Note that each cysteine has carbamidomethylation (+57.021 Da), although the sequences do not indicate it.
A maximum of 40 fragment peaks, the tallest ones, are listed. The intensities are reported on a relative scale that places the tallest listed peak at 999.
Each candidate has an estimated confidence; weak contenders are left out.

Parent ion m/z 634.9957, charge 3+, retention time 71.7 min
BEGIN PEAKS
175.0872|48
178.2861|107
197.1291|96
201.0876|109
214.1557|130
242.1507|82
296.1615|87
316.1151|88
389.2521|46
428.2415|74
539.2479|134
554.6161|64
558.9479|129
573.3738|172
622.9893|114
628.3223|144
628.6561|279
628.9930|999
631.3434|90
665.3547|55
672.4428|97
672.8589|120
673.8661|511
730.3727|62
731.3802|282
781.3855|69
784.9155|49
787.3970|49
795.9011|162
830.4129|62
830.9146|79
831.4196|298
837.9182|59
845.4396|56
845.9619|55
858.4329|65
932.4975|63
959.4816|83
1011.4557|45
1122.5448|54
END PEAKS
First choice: QLAEDPFNNW[+15.9949]VALNKK
Probability correct: 0.40
Alternatives: other (prob. 0.60)
Measured neutral mass: 1901.965 Da
Labelled peaks:
628.99,p-H2O+++
673.87,y_11++
831.42,y_14++
731.38,y_12++
573.37,y_5
795.90,y_13++
539.25,b_5-H2O
214.16,a_2
201.09,int(AE)
672.44,y_6
316.12,int(AED)
296.16,b_3-NH3
242.15,b_2
554.62,y_14+++
665.35,y_11-NH3++
389.25,y_3
1011.46,b_9-H2O

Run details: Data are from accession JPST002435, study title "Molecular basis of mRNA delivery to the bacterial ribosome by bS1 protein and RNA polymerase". The sample was sourced from Escherichia coli. Recorded for this sample: fraction: peptide SEC fraction 10. Enzymatic digestion was performed using trypsin. Instrument = Orbitrap Fusion Lumos; fragmentation = HCD.